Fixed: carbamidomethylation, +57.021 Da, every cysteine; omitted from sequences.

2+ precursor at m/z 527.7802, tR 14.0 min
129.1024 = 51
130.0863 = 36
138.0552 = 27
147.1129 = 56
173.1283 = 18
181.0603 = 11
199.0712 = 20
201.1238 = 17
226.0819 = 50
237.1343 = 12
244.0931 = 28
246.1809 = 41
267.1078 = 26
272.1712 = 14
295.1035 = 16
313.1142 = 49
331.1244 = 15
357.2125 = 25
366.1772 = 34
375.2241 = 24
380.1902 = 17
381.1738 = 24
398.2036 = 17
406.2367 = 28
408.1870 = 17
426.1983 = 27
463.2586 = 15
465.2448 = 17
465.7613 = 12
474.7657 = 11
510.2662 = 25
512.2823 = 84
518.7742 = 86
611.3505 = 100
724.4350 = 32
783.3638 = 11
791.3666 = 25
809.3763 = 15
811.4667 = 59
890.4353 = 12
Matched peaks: 147.11 y1 +K; 246.18 y2 +V; 375.22 y3 +E; 512.28 y4 +H; 611.35 y5 +V; 724.44 y6 +I; 811.47 y7 +S; 406.24 y7++; 463.26 y8++ +N; 244.09 b2 +EN; 331.12 b3 +S; 809.38 b7; 129.10 y1-H2O; 130.09 y1-NH3; 357.21 y3-H2O; 226.08 b2-H2O; 313.11 b3-H2O; 426.20 b4-H2O; 791.37 b7-H2O; 890.44 b8-H2O; 518.77 parent-H2O++; 173.13 int(SI-CO); 201.12 int(SI); 237.13 int(VH); 267.11 int(HE); 366.18 int(VHE); 465.24 int(VHEV)
Peptide call: ENSIVHEVK
Est. probability: 99%
Alternative assignments: n/a
Calculated monoisotopic mass: 1053.5455 Da
Intensity explained: 82%
Cleavages seen: 8 of 8
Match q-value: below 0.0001

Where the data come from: Protease: trypsin. Instrument: Orbitrap Fusion (fragmentation by HCD).